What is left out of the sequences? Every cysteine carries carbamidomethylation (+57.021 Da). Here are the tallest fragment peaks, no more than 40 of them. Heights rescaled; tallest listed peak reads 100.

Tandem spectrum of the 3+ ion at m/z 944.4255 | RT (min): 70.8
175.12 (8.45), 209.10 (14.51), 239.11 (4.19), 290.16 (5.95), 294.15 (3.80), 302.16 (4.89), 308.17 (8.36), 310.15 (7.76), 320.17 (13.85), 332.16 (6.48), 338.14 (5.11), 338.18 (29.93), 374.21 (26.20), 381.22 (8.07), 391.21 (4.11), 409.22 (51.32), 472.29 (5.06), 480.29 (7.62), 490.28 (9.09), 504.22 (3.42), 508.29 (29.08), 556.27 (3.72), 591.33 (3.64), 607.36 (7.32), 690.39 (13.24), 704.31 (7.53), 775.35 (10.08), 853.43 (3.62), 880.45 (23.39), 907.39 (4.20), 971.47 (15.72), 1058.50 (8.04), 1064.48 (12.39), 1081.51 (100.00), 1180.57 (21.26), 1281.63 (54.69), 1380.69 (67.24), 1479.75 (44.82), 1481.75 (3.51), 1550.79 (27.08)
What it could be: {"SDDGTPPNVM(ox)GLSSGQDVSPVAGPSGACR": "60%"}
Observed mass: 2830.255 Da
Ions assigned:
- y1, 175.12
- y7, 704.31
- y8, 775.35
- y10, 971.47
- y11, 1058.50
- y22^2+, 1081.51

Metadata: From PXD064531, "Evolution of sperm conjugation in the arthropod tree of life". Recorded for this sample: organism: Cuerna striata; material: spermatostyles (pooled from several males); extract: SDS-PAGE gel slice, in-gel tryptic digest; fraction: gel slice 2. Enzymatic digestion was performed using trypsin. For these measurements the instrument was Orbitrap Fusion Lumos.